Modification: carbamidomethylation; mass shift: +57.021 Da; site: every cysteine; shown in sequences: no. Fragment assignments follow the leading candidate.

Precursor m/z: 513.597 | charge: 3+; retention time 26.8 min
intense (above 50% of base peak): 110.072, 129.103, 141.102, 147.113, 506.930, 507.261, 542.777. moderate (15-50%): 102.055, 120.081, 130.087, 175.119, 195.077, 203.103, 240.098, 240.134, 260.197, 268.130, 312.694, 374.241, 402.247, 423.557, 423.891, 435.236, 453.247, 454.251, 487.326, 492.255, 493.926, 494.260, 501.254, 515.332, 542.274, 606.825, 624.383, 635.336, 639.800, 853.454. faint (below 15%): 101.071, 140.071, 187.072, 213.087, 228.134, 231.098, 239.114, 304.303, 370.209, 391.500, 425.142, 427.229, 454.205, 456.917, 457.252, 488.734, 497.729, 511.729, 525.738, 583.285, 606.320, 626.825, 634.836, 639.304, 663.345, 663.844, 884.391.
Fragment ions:
y(1)+ +K	147.11
y(2)+ +L	260.20
y(3)+ +N	374.24
y(4)+ +I	487.33
y(5)+ +H	624.38
y(5)++	312.69
y(6)++ +D	370.21
y(7)+ +N	853.45
y(7)++	427.23
y(9)++ +TE	542.27
y(10)++ +K	606.32
b(10)++	583.29
y(1)-H2O+	129.10
y(1)-NH3+	130.09
Imm-E	102.06
Imm-H	110.07
Shortlist: {"(ac)-EGVKTENDHINLK": "90%"}
Modified residues: acetylation on the N-terminus
Elemental formula: C65H107N19O24
Calculated mass: 1537.7736 Da
Share of listed intensity explained: 32%
Protein match: Small ubiquitin-related modifier 3 (SUMO3, P55854)
Position in protein: 8-20
Protein's organism: Homo sapiens
Neutral mass: 1537.769 Da
Order not shown by the fragments: E1-V3, T5-E6

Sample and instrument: The sample is from Homo sapiens. The sample: strain: U2OS; material: cells; method: Q Exactive HF; fraction: F1. The peptides result from digestion with trypsin. Fragmentation: HCD.